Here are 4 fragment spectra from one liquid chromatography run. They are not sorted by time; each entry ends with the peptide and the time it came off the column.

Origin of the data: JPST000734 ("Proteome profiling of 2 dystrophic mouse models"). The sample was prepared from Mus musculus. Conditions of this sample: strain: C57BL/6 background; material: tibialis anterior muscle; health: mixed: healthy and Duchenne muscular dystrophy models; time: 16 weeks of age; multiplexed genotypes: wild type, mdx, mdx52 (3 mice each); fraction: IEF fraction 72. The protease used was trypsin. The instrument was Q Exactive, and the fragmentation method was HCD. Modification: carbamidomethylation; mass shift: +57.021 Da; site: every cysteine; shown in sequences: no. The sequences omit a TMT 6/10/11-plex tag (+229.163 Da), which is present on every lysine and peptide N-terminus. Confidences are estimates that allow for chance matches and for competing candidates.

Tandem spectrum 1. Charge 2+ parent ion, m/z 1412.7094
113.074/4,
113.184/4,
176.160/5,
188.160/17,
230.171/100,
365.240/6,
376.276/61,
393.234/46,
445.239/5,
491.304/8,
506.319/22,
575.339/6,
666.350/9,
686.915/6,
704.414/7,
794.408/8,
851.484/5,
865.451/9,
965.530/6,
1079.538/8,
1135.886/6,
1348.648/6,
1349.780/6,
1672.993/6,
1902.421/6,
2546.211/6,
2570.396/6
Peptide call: YLCAGAVDFYNNLENFNVDK
ID confidence: almost certain
Marked peaks:
  230.171 cleaved tag
  365.240 a(1)
  376.276 y(1)
  393.234 b(1)
  491.304 y(2)
  506.319 b(2)
  666.350 b(3)
  704.414 y(4)
  794.408 b(5)
  851.484 y(5)
  865.451 b(6)
  965.530 y(6)
  1079.538 b(8)
RT (min): 58.4

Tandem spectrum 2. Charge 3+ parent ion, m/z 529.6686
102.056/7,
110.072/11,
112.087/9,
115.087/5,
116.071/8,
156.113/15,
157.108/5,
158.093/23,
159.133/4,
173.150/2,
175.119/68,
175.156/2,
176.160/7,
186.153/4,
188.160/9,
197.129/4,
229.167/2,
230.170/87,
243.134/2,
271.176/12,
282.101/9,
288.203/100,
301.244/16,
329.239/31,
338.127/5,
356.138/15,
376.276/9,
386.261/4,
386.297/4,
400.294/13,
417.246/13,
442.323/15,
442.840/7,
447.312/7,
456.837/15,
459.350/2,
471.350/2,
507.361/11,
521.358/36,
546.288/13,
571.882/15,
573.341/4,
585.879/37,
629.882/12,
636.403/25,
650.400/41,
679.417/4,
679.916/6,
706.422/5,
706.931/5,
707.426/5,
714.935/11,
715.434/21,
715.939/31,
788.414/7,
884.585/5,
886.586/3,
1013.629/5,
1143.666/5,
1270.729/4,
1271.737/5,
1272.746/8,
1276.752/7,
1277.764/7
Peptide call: VIKLEEELR
ID confidence: almost certain
Marked peaks:
  102.056 immonium E
  112.087 immonium R-NH3
  157.108 y(1)-H2O
  158.093 y(1)-NH3
  175.119 y(1)
  230.170 cleaved tag
  243.134 internal-LE
  271.176 y(2)-NH3
  288.203 y(2)
  301.244 a(1)
  329.239 b(1)
  400.294 b(3)(2+)
  417.246 y(3)
  442.323 b(2)
  456.837 b(4)(2+)
  471.350 internal-IK
  521.358 b(5)(2+)
  546.288 y(4)
  573.341 y(7)(2+)
  585.879 b(6)(2+)
  629.882 y(8)(2+)
  650.400 b(7)(2+)
  788.414 y(6)
RT (min): 43.0

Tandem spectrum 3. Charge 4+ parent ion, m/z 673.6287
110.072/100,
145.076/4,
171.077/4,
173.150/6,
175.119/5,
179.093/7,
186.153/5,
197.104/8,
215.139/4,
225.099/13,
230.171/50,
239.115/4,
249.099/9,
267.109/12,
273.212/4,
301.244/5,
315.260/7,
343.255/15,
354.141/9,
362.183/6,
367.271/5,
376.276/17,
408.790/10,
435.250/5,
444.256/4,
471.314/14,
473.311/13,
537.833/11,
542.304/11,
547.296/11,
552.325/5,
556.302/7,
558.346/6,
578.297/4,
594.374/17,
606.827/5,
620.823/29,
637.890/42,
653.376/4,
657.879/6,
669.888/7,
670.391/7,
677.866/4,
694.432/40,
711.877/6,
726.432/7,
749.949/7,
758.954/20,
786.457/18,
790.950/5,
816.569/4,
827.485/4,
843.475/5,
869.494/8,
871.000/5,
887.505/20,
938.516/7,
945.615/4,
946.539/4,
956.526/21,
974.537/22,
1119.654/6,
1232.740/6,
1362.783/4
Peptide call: IQSDLTSHEISLEEM[+15.9949]KK
ID confidence: almost certain
Marked peaks:
  110.072 immonium H
  197.104 internal-SH-CO
  215.139 internal-LT
  225.099 internal-SH
  230.171 cleaved tag
  239.115 internal-HE-CO
  249.099 internal-HE-H2O
  267.109 internal-HE
  315.260 a(1)
  343.255 b(1)
  354.141 internal-SHE
  367.271 y(2)(2+)
  376.276 y(1)
  471.314 b(2)
  547.296 b(8)-H2O(2+)
  556.302 b(8)(2+)
  558.346 b(3)
  620.823 b(9)(2+)
  637.890 y(7)-CH4SO(2+)
  669.888 y(7)(2+)
  670.391 y(7)(2+)+i
  694.432 y(8)-CH4SO(2+)
  711.877 b(11)-H2O(2+)
  726.432 y(8)(2+)
  758.954 y(9)-CH4SO(2+)
  786.457 b(5)
  790.950 y(9)(2+)
  816.569 y(3)-CH4SO
  869.494 b(6)-H2O
  887.505 b(6)
  945.615 y(4)-CH4SO
  946.539 a(7)
  956.526 b(7)-H2O
  974.537 b(7)
RT (min): 40.0

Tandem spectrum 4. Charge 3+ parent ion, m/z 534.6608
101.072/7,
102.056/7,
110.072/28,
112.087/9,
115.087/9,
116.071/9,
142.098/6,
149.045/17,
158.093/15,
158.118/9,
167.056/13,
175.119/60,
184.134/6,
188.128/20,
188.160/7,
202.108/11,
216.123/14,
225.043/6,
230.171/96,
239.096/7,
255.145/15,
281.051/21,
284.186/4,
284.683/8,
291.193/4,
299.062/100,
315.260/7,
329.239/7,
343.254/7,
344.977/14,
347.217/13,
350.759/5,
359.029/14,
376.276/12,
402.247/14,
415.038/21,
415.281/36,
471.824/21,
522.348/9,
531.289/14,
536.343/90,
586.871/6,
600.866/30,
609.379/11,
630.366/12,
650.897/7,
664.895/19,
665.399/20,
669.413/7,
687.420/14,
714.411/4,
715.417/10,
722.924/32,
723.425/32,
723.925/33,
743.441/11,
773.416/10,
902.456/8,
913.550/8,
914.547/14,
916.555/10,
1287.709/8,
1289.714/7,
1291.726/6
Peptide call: LKELEEQVR
ID confidence: almost certain
Marked peaks:
  101.072 immonium Q
  102.056 immonium E
  112.087 immonium R-NH3
  158.093 y(1)-NH3
  175.119 y(1)
  230.171 cleaved tag
  315.260 a(1)
  343.254 b(1)
  350.759 b(2)(2+)
  402.247 y(3)
  415.281 b(3)(2+)
  471.824 b(4)(2+)
  531.289 y(4)
  536.343 b(5)(2+)
  600.866 b(6)(2+)
  630.366 y(8)(2+)
  664.895 b(7)(2+)
  665.399 b(7)(2+)+i
  773.416 y(6)
  902.456 y(7)
RT (min): 37.4